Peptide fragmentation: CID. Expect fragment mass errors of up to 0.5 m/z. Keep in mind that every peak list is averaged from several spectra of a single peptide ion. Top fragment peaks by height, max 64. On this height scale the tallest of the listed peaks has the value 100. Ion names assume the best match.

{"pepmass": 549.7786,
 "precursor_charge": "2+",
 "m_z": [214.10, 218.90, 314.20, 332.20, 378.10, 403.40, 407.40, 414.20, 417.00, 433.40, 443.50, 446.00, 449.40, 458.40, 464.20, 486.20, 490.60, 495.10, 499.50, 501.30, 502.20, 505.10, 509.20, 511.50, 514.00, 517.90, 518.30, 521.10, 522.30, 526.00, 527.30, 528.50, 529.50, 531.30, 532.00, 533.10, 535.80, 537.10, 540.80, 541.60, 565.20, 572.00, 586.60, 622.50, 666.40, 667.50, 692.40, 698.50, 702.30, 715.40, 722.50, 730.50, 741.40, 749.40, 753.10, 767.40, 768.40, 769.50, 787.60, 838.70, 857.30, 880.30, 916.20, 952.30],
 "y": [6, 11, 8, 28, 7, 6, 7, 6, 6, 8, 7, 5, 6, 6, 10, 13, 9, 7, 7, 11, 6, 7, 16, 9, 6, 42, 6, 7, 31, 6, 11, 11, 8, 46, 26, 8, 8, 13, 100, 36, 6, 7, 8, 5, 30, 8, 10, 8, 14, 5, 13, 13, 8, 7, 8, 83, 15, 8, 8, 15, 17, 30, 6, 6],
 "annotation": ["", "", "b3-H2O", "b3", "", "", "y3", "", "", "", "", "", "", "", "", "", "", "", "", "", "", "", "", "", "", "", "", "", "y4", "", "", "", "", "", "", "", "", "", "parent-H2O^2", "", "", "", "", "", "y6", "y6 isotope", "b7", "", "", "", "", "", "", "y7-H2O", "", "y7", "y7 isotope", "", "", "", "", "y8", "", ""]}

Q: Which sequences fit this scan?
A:
1) M(+15.99)ALTGSDIFK (confidence 99%)

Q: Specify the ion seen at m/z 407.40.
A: The annotation at m/z 407.40 is y3, which stands for the last 3 residues (IFK), charge 1+.

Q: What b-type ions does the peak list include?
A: b3 and b7.

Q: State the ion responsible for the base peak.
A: Peak at m/z 540.80, assigned parent-H2O^2: the whole peptide after loss of water.